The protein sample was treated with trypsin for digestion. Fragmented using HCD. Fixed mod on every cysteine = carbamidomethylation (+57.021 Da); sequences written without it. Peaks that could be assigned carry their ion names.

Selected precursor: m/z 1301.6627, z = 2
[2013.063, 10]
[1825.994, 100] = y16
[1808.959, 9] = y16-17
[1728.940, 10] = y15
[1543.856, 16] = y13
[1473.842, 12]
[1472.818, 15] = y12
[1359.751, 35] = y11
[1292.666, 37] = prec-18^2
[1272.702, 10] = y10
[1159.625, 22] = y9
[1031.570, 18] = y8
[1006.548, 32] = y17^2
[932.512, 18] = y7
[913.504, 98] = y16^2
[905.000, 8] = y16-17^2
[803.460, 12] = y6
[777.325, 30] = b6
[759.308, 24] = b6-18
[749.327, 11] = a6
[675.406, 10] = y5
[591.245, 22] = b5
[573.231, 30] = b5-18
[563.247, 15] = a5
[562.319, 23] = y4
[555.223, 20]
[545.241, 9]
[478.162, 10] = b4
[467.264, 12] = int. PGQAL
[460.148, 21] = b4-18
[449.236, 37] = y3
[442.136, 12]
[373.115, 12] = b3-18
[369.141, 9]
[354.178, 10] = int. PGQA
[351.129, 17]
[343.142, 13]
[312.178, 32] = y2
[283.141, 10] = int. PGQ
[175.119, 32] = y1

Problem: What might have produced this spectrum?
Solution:
- ETCSLWPGQALSLQVEQLLHHR (almost certain)

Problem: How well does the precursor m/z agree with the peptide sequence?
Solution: The calculated m/z comes out at 1301.6634, for an error of -0.5 ppm.